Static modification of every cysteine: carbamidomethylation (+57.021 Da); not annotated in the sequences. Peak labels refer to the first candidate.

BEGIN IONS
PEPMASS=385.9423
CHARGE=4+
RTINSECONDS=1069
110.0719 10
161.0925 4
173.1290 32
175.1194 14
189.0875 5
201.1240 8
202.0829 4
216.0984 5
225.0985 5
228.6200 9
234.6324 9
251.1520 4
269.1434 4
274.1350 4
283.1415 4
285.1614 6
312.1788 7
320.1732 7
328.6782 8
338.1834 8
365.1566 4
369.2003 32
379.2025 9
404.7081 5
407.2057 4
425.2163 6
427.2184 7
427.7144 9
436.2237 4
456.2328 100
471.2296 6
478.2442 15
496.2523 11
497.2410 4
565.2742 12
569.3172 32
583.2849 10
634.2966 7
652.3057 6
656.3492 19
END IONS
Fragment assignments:
y1 175.1194
y2 312.1788
y3 369.2003
y4 456.2328
y4(2+) 228.6200
y5 569.3172
y5(2+) 285.1614
y6 656.3492
y6(2+) 328.6782
y7(2+) 379.2025
y8(2+) 436.2237
b2 201.1240
b3 338.1834
b4 425.2163
b5 496.2523
b6 583.2849
y8-H2O(2+) 427.2184
y8-NH3(2+) 427.7144
y9-NH3(2+) 471.2296
b3-H2O 320.1732
b4-H2O 407.2057
b5-H2O 478.2442
b6-H2O 565.2742
b6-H2O(2+) 283.1415
b7-H2O 652.3057
a2 173.1290
internal TS-CO 161.0925
internal TS 189.0875
internal SN 202.0829
internal NT 216.0984
internal HS 225.0985
internal LH 251.1520
immonium H 110.0719
Rank 1: SLHSASSNTSLSGHR (99%)
Theoretical neutral mass: 1539.7390 Da; Explained intensity: 92%; Species: Homo sapiens; Observed mass: 1539.740 Da; Residues the ladder does not order: S1-L2

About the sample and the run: The specimen is from Homo sapiens. How were the ions fragmented? By HCD.